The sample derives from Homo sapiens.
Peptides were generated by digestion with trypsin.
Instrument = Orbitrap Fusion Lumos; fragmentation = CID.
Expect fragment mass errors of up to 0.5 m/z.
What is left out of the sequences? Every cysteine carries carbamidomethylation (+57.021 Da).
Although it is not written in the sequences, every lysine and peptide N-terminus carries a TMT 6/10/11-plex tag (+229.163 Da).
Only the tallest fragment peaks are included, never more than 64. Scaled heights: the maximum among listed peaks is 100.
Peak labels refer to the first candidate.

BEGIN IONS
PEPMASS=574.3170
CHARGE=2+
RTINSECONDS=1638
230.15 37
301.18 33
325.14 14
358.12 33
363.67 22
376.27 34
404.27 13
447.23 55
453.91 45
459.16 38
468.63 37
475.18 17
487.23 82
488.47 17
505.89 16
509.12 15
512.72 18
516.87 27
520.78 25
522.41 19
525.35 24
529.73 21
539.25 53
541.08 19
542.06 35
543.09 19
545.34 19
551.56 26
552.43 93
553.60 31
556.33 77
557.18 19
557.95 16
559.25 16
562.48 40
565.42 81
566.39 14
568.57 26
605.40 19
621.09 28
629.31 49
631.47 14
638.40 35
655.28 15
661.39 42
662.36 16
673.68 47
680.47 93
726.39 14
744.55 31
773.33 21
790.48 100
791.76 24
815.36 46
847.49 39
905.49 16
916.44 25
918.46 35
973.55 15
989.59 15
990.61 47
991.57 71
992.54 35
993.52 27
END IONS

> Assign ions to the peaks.
y4 = 404.27, y5 +A = 475.18, y6 +S = 562.48, y7 +V = 661.39, y8 +E = 790.48, y9 +G = 847.49, b1 +A = 301.18, b2 +G = 358.12, b3 +E = 487.23, b6 +VSA = 744.55, b7 +A = 815.36, b8 +T = 916.44, b9 +G = 973.55, y6-NH3 = 545.34, b5-H2O = 655.28, b6-H2O = 726.39, a3 = 459.16, parent-H2O^2+ = 565.42, y7 13C = 662.36

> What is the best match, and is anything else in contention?
AGEVSAATGR (prob. 99%)

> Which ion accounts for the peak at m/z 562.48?
m/z 562.48 is labelled y6, which refers to the last 6 residues (SAATGR), charge 1+.

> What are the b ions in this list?
b1, b2, b3, b6, b7, b8 and b9.

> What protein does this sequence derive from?
Cytochrome P450 7B1 (CYP7B1, O75881), residues 2 to 11.